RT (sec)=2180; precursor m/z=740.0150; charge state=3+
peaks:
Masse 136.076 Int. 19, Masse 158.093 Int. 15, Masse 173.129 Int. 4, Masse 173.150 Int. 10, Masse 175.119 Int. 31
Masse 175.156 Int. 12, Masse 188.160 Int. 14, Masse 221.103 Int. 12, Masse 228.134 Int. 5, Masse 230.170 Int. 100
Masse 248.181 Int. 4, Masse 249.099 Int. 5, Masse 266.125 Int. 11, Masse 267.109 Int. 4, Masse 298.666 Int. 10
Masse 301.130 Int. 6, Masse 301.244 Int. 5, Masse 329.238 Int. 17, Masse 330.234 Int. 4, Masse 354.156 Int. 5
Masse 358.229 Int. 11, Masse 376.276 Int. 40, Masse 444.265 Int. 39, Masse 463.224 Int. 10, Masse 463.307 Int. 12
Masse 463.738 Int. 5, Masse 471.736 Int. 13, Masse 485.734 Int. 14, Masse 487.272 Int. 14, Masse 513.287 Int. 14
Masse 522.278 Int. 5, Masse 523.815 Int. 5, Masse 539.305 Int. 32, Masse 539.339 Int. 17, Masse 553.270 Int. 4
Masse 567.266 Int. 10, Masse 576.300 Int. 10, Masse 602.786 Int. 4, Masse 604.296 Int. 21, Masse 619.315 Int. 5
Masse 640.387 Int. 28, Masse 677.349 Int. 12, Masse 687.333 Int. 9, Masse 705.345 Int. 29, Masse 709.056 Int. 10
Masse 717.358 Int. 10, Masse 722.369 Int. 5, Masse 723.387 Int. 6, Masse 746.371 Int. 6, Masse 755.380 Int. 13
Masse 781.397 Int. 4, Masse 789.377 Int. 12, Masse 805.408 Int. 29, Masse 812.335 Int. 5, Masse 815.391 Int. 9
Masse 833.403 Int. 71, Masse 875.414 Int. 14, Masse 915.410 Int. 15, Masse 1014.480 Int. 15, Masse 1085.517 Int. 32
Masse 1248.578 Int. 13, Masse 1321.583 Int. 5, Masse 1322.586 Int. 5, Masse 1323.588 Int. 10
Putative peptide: [+229.1629]-VDC[+57.0215]TQHYAVC[+57.0215]SEHQVR - very high, 99%
Mods: a TMT 6/10/11-plex tag on the N-terminus, carbamidomethylation on C3 and carbamidomethylation on C10
Monoisotopic mass: 2217.0258 Da
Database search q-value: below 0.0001
Source protein: Thioredoxin domain-containing protein 5 (Txndc5, Q91W90)
Measured neutral mass: 2217.023 Da
Fragment ions: 136.076 (Imm-Y), 158.093 (y1-NH3), 175.119 (y1), 228.134 (int(QV)), 230.170 (cleaved tag), 249.099 (int(EH-H2O)), 266.125 (int(QH)), 267.109 (int(EH)), 301.130 (int(HY)), 301.244 (a1), 329.238 (b1), 444.265 (b2), 485.734 (b6²⁺), 522.278 (y4-NH3), 539.305 (y4), 567.266 (b7²⁺), 576.300 (a3), 602.786 (b8²⁺), 604.296 (b3), 677.349 (a4), 687.333 (b4-H2O), 705.345 (b4), 755.380 (y6), 805.408 (a5), 815.391 (b5-H2O), 833.403 (b5), 915.410 (y7), 1014.480 (y8), 1085.517 (y9), 1248.578 (y10)

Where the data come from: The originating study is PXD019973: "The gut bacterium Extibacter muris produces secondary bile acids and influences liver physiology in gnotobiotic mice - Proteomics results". Sample species: Mus musculus. Conditions of this sample: material: liver. The protease here was trypsin. For these measurements the instrument was Q Exactive HF.